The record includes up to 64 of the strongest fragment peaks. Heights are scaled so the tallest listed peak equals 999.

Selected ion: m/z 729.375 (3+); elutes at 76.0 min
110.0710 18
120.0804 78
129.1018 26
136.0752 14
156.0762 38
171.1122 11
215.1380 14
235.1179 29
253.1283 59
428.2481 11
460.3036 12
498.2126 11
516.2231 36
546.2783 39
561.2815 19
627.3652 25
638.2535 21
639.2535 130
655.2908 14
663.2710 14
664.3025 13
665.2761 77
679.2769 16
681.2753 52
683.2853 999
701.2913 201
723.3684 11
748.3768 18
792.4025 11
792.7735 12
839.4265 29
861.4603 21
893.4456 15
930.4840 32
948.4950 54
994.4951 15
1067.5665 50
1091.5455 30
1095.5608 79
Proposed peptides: {"ALERMFLSFPTTKTYFPH": "99%"}
PTMs: none; Share of listed intensity explained: 27%; Neutral mass: 2185.103 Da
Labelled peaks: 110.0710 -> imm. H | 120.0804 -> imm. F | 136.0752 -> imm. Y | 156.0762 -> y1 | 235.1179 -> y2-18 | 253.1283 -> y2 | 428.2481 -> int(PTTK) | 546.2783 -> y9^2 | 664.3025 -> y5 | 723.3684 -> p-18^3 | 748.3768 -> b6 | 792.4025 -> y6 | 861.4603 -> b7 | 893.4456 -> y7 | 930.4840 -> b8-18 | 948.4950 -> b8 | 994.4951 -> y8 | 1067.5665 -> a9 | 1091.5455 -> y9 | 1095.5608 -> b9

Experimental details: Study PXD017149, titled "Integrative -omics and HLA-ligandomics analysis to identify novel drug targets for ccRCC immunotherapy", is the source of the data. Sample from Homo sapiens. HLA ligandomics of clear cell renal cell carcinoma tumors, paired non-tumor kidney tissue and benign tissues was used to find tumor-exclusive HLA-presented peptides. These were intersected with ccRCC-enriched pathway genes from transcriptomics to propose immunotherapy targets. Sample details: material: tumor tissue; clinical group: clear cell renal cell carcinoma; extract: HLA class II peptides (Tü39 and L243 immunoprecipitation). The workflow contained no protease digestion step. Peptides were fragmented with HCD and the spectra were recorded on LTQ Orbitrap.